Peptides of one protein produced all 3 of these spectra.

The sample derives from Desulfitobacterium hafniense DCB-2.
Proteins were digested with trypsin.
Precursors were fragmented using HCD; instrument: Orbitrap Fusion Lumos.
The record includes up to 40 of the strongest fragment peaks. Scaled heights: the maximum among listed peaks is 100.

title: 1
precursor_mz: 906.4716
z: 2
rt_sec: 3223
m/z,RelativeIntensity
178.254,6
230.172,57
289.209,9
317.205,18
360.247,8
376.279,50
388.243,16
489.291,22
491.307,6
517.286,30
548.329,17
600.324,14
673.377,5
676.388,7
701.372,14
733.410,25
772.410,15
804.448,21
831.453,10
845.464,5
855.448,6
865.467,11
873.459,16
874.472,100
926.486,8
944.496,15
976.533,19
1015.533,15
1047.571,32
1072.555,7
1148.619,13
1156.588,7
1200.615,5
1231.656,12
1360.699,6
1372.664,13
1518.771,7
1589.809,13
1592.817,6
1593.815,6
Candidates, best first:
#1 (tmt)-SAEM(ox)TATAAGQGDK(tmt) (99%)
Fragment annotation:
mz,ion
874.472,precursor-CH4SO²⁺
230.172,intact tag
376.279,y1
1047.571,y9
517.286,b3
733.410,y5
489.291,a3
804.448,y6
976.533,y8
317.205,b1
548.329,y3
873.459,b7-CH4SO
388.243,b2
1015.533,b9-CH4SO
772.410,b6-CH4SO
944.496,b8-CH4SO
701.372,b5-CH4SO
600.324,b4-CH4SO
1148.619,y10
1372.664,b13-CH4SO
1231.656,y11-CH4SO
289.209,a1
360.247,a2
1072.555,b10-CH4SO
676.388,y4
1360.699,y12-CH4SO
491.307,y2
1200.615,b11-CH4SO

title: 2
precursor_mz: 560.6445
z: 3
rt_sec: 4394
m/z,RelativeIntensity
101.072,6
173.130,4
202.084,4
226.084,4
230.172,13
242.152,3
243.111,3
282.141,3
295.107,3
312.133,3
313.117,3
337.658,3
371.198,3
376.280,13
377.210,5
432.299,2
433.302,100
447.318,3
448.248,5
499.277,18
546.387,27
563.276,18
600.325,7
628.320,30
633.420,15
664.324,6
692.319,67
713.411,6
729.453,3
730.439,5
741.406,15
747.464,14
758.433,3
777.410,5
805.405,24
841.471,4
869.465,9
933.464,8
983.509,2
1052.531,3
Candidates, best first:
#1 (tmt)-M(ox)ADELQNSIGK(tmt) (99%)
Fragment annotation:
mz,ion
433.302,y2
692.319,b4
628.320,b4-CH4SO
546.387,y3
805.405,b5
499.277,b3-CH4SO
563.276,b3
741.406,b5-CH4SO
633.420,y4
747.464,y5
230.172,intact tag
376.280,y1
869.465,b6-CH4SO
933.464,b6
664.324,a4
101.072,imm(Q)
730.439,y5-NH3
777.410,a5
448.248,b2
377.210,b1
202.084,internal-NS
371.198,internal-ELQ
243.111,internal-QN
242.152,internal-LQ
729.453,y5-H2O
983.509,b7-CH4SO

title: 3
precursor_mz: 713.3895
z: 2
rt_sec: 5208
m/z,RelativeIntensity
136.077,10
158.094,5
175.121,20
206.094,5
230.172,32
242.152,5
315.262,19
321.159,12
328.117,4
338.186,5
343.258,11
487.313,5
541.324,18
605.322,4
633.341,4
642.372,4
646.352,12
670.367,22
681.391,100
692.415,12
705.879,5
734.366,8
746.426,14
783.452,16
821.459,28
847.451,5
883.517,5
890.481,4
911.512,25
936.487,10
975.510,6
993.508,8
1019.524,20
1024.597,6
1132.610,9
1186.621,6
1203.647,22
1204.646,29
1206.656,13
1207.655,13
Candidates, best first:
#1 (tmt)-LM(ox)DELQIYR (99%)
Fragment annotation:
mz,ion
681.391,precursor-CH4SO²⁺
230.172,intact tag
821.459,y6
911.512,b6-CH4SO
670.367,b4-CH4SO
175.121,y1
1019.524,y8-CH4SO
315.262,a1
541.324,b3-CH4SO
783.452,b5-CH4SO
692.415,y5
321.159,y2-NH3
343.258,b1
936.487,y7
136.077,imm(Y)
734.366,b4
975.510,b6
1024.597,b7-CH4SO
338.186,y2
847.451,b5
158.094,y1-NH3
605.322,b3

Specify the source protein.
Methyl-accepting chemotaxis sensory transducer (Dhaf_1373, B8G2B1).

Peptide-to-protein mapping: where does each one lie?
LMDELQIYR (119-127), SAEMTATAAGQGDK (341-354), MADELQNSIGK (558-568).

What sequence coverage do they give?
Covered residues: 34/571 (6%).